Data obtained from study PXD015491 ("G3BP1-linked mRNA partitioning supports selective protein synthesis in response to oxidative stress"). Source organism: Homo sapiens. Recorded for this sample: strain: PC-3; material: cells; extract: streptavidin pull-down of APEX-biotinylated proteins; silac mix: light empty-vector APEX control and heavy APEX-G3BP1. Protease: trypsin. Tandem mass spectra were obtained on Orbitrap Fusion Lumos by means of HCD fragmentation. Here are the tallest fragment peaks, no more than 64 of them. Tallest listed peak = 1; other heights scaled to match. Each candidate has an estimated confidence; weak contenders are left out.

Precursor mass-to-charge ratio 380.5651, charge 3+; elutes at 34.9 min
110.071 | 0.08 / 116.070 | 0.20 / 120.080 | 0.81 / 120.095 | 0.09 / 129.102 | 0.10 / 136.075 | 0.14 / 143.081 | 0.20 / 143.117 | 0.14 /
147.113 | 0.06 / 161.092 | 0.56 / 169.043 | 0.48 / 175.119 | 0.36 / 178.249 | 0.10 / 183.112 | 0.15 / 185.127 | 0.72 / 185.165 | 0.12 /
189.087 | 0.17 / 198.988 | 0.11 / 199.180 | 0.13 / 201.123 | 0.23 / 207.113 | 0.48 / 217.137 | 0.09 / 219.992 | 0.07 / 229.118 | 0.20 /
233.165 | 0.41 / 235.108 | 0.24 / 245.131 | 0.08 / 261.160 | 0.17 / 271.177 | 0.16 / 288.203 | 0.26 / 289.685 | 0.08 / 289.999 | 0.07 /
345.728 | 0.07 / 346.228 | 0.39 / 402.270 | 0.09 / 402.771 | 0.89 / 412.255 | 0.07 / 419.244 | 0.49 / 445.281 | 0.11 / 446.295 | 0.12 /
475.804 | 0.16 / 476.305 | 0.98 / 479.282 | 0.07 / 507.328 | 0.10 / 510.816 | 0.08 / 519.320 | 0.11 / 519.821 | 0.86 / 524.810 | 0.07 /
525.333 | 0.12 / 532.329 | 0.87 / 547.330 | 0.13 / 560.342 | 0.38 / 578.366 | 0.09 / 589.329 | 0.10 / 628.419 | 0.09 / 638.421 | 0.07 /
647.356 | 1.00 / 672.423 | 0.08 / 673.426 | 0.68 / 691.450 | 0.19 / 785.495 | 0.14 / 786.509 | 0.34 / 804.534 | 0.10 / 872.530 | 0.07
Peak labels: 185.13 y1 +R[+10.0083]; 578.37 y4 +NLR[+10.0083]; 289.69 y4^2; 691.45 y5 +L; 346.23 y5^2; 804.53 y6 +L; 402.77 y6^2; 476.31 y7^2 +F; 519.82 y8^2 +S; 189.09 b2 +TS; 510.82 y8-H2O^2; 161.09 a2; 507.33 internal-LNLR[+10.0083]; 120.08 F immonium
Proposed peptide: TSFLLNLR[+10.0083]R[+10.0083], near certain, 99%
Modified residues: a heavy SILAC label on R8 and a heavy SILAC label on R9 | Elemental formula: C38[13C]12H86N8[15N]8O13 | Bond coverage: 6 of 8 | Measured neutral mass: 1138.673 Da | Residues whose order the peaks leave open: N6-R8